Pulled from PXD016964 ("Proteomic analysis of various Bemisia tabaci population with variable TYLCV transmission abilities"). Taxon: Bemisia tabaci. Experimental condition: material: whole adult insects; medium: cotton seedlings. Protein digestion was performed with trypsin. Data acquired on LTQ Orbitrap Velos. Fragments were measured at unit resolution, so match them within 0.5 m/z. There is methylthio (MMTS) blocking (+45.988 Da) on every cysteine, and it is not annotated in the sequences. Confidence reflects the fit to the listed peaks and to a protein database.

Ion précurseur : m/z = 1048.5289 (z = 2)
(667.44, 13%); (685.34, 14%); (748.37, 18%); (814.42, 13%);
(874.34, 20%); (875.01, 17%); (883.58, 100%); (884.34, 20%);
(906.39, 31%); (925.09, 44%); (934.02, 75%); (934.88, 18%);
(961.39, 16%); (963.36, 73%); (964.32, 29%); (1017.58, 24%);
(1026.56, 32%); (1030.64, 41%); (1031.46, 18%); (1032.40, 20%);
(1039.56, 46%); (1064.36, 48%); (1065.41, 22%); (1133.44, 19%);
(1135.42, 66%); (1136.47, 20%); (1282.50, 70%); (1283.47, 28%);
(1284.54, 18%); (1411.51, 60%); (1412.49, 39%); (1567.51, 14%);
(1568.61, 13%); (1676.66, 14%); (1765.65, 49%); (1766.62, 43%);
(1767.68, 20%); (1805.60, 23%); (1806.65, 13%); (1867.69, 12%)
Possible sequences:
1) TKTPTGVEFATGGTSQIESGK (confidence 99%)
Modifications: none
Formula: C89H146N24O34
Theoretical neutral mass: 2095.0433 Da
Precursor mass error: -0.0 ppm
Intensity explained: 75%
Bond coverage: 11 of 20
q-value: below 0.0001
Protein: Voltage-dependent anion-selective channel (BEMITA_LOCUS10829, A0A9P0G139)
Protein positions: 41-61
Protein's organism: Bemisia tabaci
Measured neutral mass: 2095.043 Da
Order not fixed by the main ion series: T1-K2, P4-T5, G6-V7, G13-T14, S15-I17, E18-K21
Ion assignments: 685.34 b(7), 748.37 y(7), 814.42 b(8), 874.34 y(18)-18^2, 883.58 y(18)^2, 906.39 y(9), 934.02 y(19)^2, 961.39 b(9), 963.36 y(10), 964.32 y(10) 13C, 1032.40 b(10), 1039.56 prec-18^2, 1064.36 y(11), 1065.41 y(11) 13C, 1133.44 b(11), 1135.42 y(12), 1136.47 y(12) 13C, 1282.50 y(13), 1283.47 y(13) 13C, 1411.51 y(14), 1412.49 y(14) 13C, 1567.51 y(16), 1568.61 y(16) 13C, 1676.66 b(17), 1765.65 y(18), 1766.62 y(18) 13C